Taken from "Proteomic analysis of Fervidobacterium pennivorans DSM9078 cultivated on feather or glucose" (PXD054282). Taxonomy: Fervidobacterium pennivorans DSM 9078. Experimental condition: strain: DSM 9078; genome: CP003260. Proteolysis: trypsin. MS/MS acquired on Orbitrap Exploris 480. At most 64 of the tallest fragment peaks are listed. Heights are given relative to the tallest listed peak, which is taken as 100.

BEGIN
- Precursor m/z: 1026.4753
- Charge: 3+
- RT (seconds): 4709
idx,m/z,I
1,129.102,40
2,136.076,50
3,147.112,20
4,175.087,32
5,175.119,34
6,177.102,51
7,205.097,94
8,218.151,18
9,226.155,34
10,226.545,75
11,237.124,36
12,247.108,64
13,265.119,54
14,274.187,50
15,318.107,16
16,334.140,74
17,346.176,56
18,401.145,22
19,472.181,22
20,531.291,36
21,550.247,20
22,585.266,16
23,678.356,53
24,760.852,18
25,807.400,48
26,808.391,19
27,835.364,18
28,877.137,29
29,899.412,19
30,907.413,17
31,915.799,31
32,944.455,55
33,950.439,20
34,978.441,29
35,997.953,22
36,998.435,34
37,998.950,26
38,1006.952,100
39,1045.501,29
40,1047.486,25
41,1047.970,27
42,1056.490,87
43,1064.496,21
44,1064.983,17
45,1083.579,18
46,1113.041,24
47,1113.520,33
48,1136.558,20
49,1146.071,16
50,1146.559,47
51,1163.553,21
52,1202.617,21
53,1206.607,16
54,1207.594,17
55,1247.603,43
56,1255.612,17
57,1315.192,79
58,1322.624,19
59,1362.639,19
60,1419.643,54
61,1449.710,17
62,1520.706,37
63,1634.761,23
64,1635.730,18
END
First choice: YTVADW[Oxidation]TIVGGTYNTGDTTTHEFGAEVR, highly likely, 90%
Mods: oxidation on W6; Monoisotopic mass: 3076.4050 Da; Mass error: -0.3 ppm; Explained intensity: 66%; Bond coverage: 21 of 27; Precursor neutral mass: 3076.404 Da
Labelled peaks: y_1 = 175.119; y_2 = 274.187; y_5 = 531.291; y_6 = 678.356; y_7 = 807.400; y_8 = 944.455; y_9 = 1045.501; y_10 = 1146.559; y_11 = 1247.603; y_12 = 1362.639; y_13 = 1419.643; y_14 = 1520.706; y_14^2 = 760.852; y_15 = 1634.761; y_16^2 = 899.412; y_18^2 = 978.441; y_19^2 = 1006.952; y_20^2 = 1056.490; y_21^2 = 1113.041; y_22^2 = 1163.553; b_2 = 265.119; b_5 = 550.247; y_19-H2O^2 = 997.953; y_19-NH3^2 = 998.435; y_20-H2O^2 = 1047.486; y_20-NH3^2 = 1047.970; b_2-H2O = 247.108; b_3-H2O = 346.176; b_7-H2O = 835.364; a_2 = 237.124; int. FG-CO = 177.102; int. FG = 205.097; int. DW[Oxidation] = 318.107; int. EFG = 334.140; imm Y = 136.076